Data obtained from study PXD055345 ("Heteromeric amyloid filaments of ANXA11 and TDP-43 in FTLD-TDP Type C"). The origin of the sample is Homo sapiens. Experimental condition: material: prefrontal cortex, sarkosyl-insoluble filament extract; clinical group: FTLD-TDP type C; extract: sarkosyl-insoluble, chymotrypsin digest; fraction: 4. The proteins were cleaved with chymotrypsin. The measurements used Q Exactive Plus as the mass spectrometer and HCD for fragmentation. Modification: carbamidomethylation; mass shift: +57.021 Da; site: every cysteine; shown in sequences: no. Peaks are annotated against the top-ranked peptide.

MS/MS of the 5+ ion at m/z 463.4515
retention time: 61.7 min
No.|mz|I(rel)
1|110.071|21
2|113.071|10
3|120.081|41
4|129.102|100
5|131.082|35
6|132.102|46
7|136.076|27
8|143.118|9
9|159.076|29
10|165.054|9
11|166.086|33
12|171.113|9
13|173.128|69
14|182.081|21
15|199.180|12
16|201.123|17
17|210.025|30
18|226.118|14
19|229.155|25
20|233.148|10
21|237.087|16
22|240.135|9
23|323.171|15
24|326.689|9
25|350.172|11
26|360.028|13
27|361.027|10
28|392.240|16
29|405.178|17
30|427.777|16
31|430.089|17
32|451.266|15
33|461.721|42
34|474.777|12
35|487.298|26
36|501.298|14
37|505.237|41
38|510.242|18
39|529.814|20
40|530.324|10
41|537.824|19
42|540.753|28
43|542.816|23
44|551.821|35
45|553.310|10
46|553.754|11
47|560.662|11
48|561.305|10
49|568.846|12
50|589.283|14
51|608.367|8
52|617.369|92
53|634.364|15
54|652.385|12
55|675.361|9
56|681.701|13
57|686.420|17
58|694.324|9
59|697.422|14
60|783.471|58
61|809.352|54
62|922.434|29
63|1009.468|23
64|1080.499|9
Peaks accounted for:
- 110.071: immonium H
- 131.082: a2
- 132.102: y1
- 159.076: b2
- 233.148: y2
- 323.171: internal PPQ
- 392.240: y7++
- 451.266: internal PPQK
- 540.753: b10++
- 568.846: y10++
- 589.283: b11++
- 608.367: y11-H2O++
- 617.369: y11++
- 686.420: y6
- 783.471: y7
- 1080.499: b10
Match: ASLGDRLHDDPPQKPPRSITL [strong]
Mods: none; Elemental formula: C100H165N31O32; Theoretical neutral mass: 2312.2237 Da; Precursor error: -1.1 ppm; Share of listed intensity explained: 29%; Source protein: Ankyrin repeat and sterile alpha motif domain-containing protein 1B (ANKS1B, Q7Z6G8); Location: 941-961